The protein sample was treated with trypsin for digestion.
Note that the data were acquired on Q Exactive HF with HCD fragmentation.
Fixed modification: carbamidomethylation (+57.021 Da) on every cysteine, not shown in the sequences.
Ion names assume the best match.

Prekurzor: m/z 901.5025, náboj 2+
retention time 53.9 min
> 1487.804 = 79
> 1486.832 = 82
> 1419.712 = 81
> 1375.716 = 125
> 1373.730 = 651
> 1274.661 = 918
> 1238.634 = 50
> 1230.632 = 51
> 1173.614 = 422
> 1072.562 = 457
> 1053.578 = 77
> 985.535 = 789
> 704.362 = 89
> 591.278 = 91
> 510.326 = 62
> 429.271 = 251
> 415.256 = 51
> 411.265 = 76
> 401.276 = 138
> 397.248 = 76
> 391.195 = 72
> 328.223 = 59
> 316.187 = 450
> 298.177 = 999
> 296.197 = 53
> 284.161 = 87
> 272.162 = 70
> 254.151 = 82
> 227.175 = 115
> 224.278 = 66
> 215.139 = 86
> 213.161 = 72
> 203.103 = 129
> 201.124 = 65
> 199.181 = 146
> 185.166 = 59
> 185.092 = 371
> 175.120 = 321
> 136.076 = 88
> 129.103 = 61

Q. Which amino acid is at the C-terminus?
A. That is arginine (R).

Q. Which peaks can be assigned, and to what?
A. {"y1": 175.120, "y3": 391.195, "y5": 591.278, "y6": 704.362, "y9": 985.535, "y10": 1072.562, "y11": 1173.614, "y12": 1274.661, "y13": 1373.730, "y14": 1486.832, "b2": 203.103, "b3": 316.187, "b4": 429.271, "b2-H2O": 185.092, "b3-H2O": 298.177, "b4-H2O": 411.265, "b5-H2O": 510.326, "a4": 401.276, "IV-CO internal": 185.166, "LI-CO internal": 199.181, "VT internal": 201.124, "IV internal": 213.161, "TL internal": 215.139, "LI internal": 227.175, "TLI internal": 328.223, "IVTT internal": 415.256}

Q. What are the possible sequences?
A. TTLIVTTSPALLAETDR
Reliability: secure